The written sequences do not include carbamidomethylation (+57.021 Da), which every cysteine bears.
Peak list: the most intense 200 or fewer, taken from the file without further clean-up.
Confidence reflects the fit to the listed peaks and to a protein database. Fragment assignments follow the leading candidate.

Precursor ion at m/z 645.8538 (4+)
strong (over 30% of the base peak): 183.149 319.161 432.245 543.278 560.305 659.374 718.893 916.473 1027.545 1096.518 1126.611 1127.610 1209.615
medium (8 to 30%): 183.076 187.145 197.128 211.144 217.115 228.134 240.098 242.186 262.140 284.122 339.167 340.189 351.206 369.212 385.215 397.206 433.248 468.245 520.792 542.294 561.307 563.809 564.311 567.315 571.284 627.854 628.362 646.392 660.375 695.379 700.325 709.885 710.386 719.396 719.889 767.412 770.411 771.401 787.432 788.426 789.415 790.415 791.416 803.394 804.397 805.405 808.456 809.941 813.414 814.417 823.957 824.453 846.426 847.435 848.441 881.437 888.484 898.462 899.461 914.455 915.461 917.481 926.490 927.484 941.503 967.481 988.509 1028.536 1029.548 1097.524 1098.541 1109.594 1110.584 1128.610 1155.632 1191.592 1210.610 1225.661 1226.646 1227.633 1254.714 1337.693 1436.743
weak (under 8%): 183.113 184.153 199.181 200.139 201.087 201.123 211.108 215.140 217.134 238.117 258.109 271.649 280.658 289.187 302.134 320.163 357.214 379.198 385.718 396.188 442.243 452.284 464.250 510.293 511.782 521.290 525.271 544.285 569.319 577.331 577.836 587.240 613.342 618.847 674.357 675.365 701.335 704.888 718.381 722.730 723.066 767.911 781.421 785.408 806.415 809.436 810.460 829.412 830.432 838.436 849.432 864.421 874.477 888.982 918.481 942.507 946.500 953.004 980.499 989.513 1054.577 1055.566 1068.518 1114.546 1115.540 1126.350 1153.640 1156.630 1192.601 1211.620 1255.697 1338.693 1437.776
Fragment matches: y_2 +DK at 262.140; y_3 +G at 319.161; y_4 +I at 432.245; y_5 +Q at 560.305; y_5²⁺ at 280.658; y_6 +V at 659.374; y_7 +Q at 787.432; y_8 +E at 916.473; y_10 +PI at 1126.611; y_10²⁺ at 563.809; y_11²⁺ +V at 613.342; y_19³⁺ at 722.730; b_2 +EA at 201.087; b_3 +T at 302.134; b_10 at 1114.546; y_5-H2O at 542.294; y_5-NH3 at 543.278; y_5-H2O²⁺ at 271.649; y_7-NH3 at 770.411; y_7-H2O²⁺ at 385.215; y_8-H2O at 898.462; b_2-H2O at 183.076; b_3-H2O at 284.122; b_4-H2O at 397.206; b_5-H2O at 510.293; b_7-H2O at 781.421; b_8-H2O at 838.436; b_9-H2O at 967.481; b_10-H2O at 1096.518; b_11-H2O at 1209.615; b_13-H2O²⁺ at 718.893; b_14-H2O²⁺ at 767.412; b_15-H2O²⁺ at 823.957; b_16-H2O²⁺ at 888.484; b_17-NH3²⁺ at 953.004; internal PI-CO at 183.149; internal TL-CO at 187.145; internal VP at 197.128; internal QV-CO at 200.139; internal PI at 211.144; internal TL at 215.140; internal QV at 228.134; internal EQ-H2O at 240.098; internal IK at 242.186; internal EQ at 258.109; internal PIE at 340.189; internal IRDG at 442.243; internal PIEQ at 468.245; internal PIEQV at 567.315; internal PI-CO+i at 184.153; y_3+i at 320.163; y_7-H2O²⁺+i at 385.718; y_4+i at 433.248; y_5-NH3+i at 544.285; y_5+i at 561.307; y_10²⁺+i at 564.311; y_6+i at 660.375; b_13-H2O²⁺+i at 719.396; y_19³⁺+i at 723.066; b_14-H2O²⁺+i at 767.911; b_15-H2O²⁺+i at 824.453; b_16-H2O²⁺+i at 888.982; y_8-H2O+i at 899.461; y_8+i at 917.481; y_8+2i at 918.481; b_10-H2O+i at 1097.524; b_10+i at 1115.540; y_10+i at 1127.610; y_10+2i at 1128.610; b_11-H2O+i at 1210.610; b_11-H2O+2i at 1211.620
Possible peptides:
1) EATLIRDGEEIKVPIEQVQIGDK (0.99)
PTMs: none
Molecular formula: C112H190N30O39
Error: +2.1 ppm
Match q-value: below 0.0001
Protein's organism: Streptococcus mutans
Order not shown by the fragments: E1-A2, I5-E10, I11-K12, P14-I15, D22-K23
Likely also present: DFKPDTVIAVGGGSALDAAK (3+, m/z 644.67): y_3 at 289.187; y_7 at 675.365; y_9 at 789.415; b_7 at 803.394; y_10 at 846.426

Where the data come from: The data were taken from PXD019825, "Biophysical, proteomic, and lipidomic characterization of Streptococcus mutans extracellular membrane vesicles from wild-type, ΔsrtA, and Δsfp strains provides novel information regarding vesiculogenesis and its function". Sampled organism(s): Streptococcus mutans serotype C. The sample: material: cytoplasmic membrane; medium: Terleckyj defined medium; genotype: srtA deletion. Enzyme: trypsin. MS instrument: Q Exactive HF.